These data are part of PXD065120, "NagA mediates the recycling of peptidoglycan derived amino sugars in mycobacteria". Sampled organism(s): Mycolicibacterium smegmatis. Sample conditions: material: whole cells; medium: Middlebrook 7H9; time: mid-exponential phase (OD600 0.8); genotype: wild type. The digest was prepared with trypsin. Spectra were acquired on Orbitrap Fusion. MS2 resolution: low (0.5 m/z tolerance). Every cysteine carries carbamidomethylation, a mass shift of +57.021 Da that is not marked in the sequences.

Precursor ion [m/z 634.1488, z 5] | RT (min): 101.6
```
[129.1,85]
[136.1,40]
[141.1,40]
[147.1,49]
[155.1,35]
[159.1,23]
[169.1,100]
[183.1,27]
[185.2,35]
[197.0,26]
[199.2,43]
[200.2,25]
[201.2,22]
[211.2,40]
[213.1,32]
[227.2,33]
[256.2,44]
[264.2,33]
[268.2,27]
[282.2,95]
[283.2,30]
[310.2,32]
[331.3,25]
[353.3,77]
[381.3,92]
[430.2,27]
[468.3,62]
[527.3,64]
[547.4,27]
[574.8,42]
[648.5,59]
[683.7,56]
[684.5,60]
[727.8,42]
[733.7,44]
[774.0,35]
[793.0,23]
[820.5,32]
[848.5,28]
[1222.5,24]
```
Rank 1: APLVPGTPDPVKDADEVVAFAKEHGVPVAIK [0.90]
Mods: none | Formula: C145H232N36O43 | Monoisotopic mass: 3165.7074 Da | Precursor mass error: +0.1 ppm | Intensity explained: 49% | Bonds covered: 12 of 30 | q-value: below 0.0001 | Protein: Biotin-dependent acyl-coenzyme A carboxylase alpha3 subunit (accA3, I7G6G9) | Position in protein: 135-165 | Observed mass: 3165.708 Da
Annotation:
  169.1 b2
  282.2 b3
  381.3 b4
  129.1 y1-H2O
  527.3 y5
  648.5 y12²⁺
  147.1 y1
  574.8 y11²⁺
  141.1 a2
  774.0 y22³⁺ or y15-H2O²⁺
  264.2 b3-H2O or y5²⁺
  820.5 y8
  848.5 b9
  268.2 b6²⁺
  430.2 y4
  331.3 y3
  793.0 b16-H2O²⁺